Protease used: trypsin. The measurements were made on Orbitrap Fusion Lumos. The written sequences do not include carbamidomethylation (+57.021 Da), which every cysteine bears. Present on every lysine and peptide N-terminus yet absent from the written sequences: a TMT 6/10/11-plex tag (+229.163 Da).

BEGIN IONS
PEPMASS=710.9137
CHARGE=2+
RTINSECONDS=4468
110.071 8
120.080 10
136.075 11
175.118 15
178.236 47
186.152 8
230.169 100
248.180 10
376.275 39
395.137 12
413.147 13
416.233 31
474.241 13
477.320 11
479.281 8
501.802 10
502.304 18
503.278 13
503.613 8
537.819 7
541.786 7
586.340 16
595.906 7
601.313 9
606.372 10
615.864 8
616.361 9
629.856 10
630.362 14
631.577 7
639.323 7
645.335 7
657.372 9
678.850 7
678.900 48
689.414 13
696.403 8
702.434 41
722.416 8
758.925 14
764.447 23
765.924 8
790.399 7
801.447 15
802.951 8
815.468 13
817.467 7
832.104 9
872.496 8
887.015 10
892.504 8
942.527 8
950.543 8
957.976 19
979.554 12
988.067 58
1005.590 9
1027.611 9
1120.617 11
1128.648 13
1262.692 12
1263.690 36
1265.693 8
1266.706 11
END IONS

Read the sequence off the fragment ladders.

Neutral precursor mass: 1419.813 Da, from m/z 710.9137 at charge 2+.

y ladder from the C-terminus, baseline water + proton = 19.018:
y1 376.275: +357.257 = K(+229.16)
y? 764.447: +388.172 = a gap, not read here
y? 892.504: +128.057 = tentatively Q, or A + G, order unknown
y? 1005.590: +113.086 = L/I
y? 1120.617: +115.027 = D
Whole peptide (MH+) minus the last y ion: 300.20 = A with the terminal +229.16

The b series is read from the N-terminus and starts from a proton (1.007):
b? 416.233: +415.226 = tentatively W, or A + D, or E + G, after taking off the terminal +229.16, order unknown
b? 586.340: +170.107 = tentatively A + V, or G + L/I, order unknown
b? 657.372: +71.032 = A

b 586.340 plus y 892.504 differs from the neutral mass plus two protons by 57.02 = G

Partial sequence: ADLGA(388.172 Da)K. L stands for leucine or isoleucine, which have the same mass.

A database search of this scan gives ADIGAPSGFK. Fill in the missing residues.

The gap of 388.172 is PSGF, calculated 388.175.
The peptide's calculated mass is 1419.813 Da.

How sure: 0.99
Identified fragments: F immonium 120.080 | tag ion 230.169 | y1 376.275 | b2 416.233 | b4 586.340 | b5 657.372 | y5 764.447 | y6-H2O 817.467 | y7 892.504 | y8 1005.590 | y9 1120.617